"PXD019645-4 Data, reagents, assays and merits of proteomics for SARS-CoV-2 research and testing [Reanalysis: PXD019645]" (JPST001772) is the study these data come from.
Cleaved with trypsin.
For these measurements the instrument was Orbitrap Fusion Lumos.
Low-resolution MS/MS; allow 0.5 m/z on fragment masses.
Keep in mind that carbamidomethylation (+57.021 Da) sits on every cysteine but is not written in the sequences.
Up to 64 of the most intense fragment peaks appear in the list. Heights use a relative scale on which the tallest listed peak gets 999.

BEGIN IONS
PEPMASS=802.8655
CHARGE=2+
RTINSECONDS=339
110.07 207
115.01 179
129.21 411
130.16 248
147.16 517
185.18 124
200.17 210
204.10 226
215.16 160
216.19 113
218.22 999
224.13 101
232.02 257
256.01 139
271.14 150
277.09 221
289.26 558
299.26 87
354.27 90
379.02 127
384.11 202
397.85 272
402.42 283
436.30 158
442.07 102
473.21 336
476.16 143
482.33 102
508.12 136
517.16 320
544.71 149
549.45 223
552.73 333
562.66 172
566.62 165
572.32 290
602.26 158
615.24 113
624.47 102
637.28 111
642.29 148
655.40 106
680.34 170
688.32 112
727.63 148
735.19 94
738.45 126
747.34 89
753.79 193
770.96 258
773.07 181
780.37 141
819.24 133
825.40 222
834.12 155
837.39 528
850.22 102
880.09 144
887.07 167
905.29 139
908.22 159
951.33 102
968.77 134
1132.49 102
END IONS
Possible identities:
* ACM[Oxidation]EEMHQVAIAAK, probability 0.99
Modifications: oxidation on M3
Elemental formula: C65H109N19O22S3
Theoretical neutral mass: 1603.7157 Da
Precursor mass error: +0.5 ppm
Intensity explained: 48%
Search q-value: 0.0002
Order not fixed by the main ion series: A1-C2
Fragment matches: 147.16 is y1; 218.22 is y2; 289.26 is y3; 402.42 is y4; 473.21 is y5; 572.32 is y6; 837.39 is y8; 549.45 is y10^2; 232.02 is b2; 379.02 is b3; 508.12 is b4; 637.28 is b5; 905.29 is b7; 517.16 is b8^2; 1132.49 is b9; 129.21 is y1-H2O; 200.17 is y2-H2O; 271.14 is y3-H2O; 204.10 is a2; 110.07 is H immonium